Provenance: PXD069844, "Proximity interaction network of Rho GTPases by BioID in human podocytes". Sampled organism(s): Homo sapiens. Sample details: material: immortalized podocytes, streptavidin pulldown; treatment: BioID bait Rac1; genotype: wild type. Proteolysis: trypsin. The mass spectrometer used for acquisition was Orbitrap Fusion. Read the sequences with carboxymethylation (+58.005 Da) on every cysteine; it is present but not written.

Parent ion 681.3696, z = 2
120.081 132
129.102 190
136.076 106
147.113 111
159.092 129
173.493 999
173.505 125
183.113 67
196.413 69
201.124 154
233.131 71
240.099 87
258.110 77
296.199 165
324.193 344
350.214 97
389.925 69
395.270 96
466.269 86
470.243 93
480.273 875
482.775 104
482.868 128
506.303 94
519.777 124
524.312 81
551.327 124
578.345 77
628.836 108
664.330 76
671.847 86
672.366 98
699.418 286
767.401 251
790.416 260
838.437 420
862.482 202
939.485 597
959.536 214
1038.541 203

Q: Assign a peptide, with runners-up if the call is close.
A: [Gln->pyro-Glu]-QLVVTATDKFEK
Assignment confidence: 99%

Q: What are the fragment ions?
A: 120.08 -> Imm-F, 129.10 -> y1-H2O+, 147.11 -> y1+, 296.20 -> a3+, 324.19 -> b3+, 470.24 -> y8++, 506.30 -> b5-H2O+, 519.78 -> y9++, 524.31 -> b5+, 551.33 -> y4+, 672.37 -> precursor-H2O++, 767.40 -> y6+, 838.44 -> y7+, 939.49 -> y8+, 1038.54 -> y9+

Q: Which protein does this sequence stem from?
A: Rho GTPase-activating protein 5 (ARHGAP5, Q13017), residues 267 to 278.